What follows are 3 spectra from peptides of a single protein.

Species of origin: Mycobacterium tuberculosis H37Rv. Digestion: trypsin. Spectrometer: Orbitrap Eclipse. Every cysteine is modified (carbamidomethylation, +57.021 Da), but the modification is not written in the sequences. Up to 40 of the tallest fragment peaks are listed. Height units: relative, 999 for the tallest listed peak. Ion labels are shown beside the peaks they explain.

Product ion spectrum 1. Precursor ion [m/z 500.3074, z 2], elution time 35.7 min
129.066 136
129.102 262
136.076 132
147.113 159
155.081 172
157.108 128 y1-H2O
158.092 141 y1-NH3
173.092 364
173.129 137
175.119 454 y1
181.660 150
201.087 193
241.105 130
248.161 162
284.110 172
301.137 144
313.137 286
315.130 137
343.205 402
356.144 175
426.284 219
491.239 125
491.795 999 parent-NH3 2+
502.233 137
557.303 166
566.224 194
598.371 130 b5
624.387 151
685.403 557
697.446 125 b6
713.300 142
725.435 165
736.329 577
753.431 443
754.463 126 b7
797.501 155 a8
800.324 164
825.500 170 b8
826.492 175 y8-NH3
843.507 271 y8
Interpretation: RQLTVVGAR 0.99

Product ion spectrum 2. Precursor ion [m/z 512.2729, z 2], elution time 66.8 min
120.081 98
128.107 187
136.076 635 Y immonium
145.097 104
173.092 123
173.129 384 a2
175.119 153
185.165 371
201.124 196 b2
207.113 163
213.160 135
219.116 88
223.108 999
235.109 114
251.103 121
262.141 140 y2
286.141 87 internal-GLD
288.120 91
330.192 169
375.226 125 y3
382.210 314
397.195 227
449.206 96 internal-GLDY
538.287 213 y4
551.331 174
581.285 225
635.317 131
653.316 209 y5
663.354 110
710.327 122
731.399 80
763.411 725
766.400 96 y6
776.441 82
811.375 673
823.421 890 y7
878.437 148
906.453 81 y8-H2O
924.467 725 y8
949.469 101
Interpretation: VTGLDYLDK 0.99
Likely co-fragmented peptide: SYYATADPDTFRK (3+), giving 251.103 [b2] | 551.331 [y4] | 763.411 [y6] | 878.437 [y7] | 949.469 [y8]

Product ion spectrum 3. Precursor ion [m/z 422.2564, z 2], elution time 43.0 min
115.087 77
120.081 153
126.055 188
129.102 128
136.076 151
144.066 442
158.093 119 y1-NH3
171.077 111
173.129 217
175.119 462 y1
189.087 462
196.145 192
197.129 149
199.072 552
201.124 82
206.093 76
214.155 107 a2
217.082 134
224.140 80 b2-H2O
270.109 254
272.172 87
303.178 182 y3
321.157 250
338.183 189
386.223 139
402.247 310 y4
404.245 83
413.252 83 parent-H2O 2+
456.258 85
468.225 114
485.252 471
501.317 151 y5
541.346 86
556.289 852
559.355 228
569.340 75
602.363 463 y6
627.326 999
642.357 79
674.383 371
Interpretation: QLTVVGAR 0.99

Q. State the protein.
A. UvrABC system protein A (uvrA, P9WQK7).

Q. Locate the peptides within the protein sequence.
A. RQLTVVGAR (625-633), QLTVVGAR (626-633), VTGLDYLDK (689-697).

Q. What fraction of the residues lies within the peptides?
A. Out of 972 residues, 18; that is 2%.